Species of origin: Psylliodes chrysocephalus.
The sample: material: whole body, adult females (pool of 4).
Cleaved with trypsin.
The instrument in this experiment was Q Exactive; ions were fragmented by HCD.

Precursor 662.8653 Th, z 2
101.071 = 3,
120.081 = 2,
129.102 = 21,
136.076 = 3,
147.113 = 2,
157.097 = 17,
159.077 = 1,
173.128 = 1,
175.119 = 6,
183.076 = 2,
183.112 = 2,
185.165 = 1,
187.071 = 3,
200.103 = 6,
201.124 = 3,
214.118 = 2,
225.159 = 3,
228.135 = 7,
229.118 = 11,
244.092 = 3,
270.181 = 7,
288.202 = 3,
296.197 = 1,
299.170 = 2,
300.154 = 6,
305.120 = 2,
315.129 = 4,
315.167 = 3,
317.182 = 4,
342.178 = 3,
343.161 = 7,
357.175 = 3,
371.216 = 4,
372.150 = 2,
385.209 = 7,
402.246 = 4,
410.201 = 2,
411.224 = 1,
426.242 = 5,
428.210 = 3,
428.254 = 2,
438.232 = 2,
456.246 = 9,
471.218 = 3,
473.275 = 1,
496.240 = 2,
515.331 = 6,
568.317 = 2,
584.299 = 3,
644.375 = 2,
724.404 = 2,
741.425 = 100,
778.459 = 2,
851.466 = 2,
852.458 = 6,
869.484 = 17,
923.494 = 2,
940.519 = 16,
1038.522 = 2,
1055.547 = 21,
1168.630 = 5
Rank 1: GVLDAQPELNIR
Confidence: 0.99
Runners-up: none close
Monoisotopic mass: 1323.7147 Da
Precursor mass error: +1.0 ppm
Backbone bonds with an ion: 10 of 11
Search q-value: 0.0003
Source protein: Heat shock protein 83 (PSYICH_LOCUS3744, A0A9P0CMD7)
Protein positions: 124-135
Measured neutral mass: 1323.716 Da
Residues the ladder does not order: G1-V2
Identified fragments: 741.425 -> y6, 129.102 -> a2, 1055.547 -> y9, 157.097 -> b2, 869.484 -> y7, 940.519 -> y8, 229.118 -> int LD, 456.246 -> b5, 385.209 -> b4, 228.135 -> int LN, 270.181 -> b3, 200.103 -> int AQ, 300.154 -> int LDA, 515.331 -> y4, 852.458 -> y7-NH3, 175.119 -> y1, 1168.630 -> y10, 426.242 -> y7-H2O++, 371.216 -> y6++, 402.246 -> y3, 315.129 -> int DAQ, 288.202 -> y2, 101.071 -> immonium Q, 187.071 -> int DA, 201.124 -> int LD-CO, 584.299 -> b6, 357.175 -> int ELN, 724.404 -> y6-NH3, 644.375 -> y5, 851.466 -> y7-H2O, 1038.522 -> y9-NH3, 438.232 -> b5-H2O, 159.077 -> int DA-CO